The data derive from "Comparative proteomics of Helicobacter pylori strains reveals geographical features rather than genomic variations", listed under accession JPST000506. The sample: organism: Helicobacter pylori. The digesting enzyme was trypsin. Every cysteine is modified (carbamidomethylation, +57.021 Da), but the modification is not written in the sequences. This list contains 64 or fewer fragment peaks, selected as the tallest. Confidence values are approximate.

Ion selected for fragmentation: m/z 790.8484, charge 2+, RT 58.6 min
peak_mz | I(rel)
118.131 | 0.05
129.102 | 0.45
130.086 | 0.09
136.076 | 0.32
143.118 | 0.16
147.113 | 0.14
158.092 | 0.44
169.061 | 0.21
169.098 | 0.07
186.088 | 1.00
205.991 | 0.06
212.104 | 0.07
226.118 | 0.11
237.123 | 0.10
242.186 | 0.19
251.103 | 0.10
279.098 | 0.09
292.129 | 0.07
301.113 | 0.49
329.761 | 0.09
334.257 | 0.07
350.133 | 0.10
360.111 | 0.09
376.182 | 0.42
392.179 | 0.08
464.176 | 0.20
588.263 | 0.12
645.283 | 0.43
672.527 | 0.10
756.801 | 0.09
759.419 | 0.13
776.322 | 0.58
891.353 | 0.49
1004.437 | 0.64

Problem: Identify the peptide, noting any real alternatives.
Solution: NADYIIDMGPDGGDK
Match probability: 0.99
Other possibilities: nothing close

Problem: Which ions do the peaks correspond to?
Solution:
* 147.11 = y1
* 376.18 = y4
* 588.26 = y6
* 645.28 = y7
* 776.32 = y8
* 891.35 = y9
* 1004.44 = y10
* 186.09 = b2
* 301.11 = b3
* 464.18 = b4
* 129.10 = y1-H2O
* 130.09 = y1-NH3
* 169.06 = b2-NH3
* 158.09 = a2
* 251.10 = int DY-CO
* 279.10 = int DY
* 350.13 = int ADY
* 392.18 = int DYI
* 136.08 = imm Y

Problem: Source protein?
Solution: UvrABC system protein A (uvrA, P56474, Helicobacter pylori), residues 888 to 902.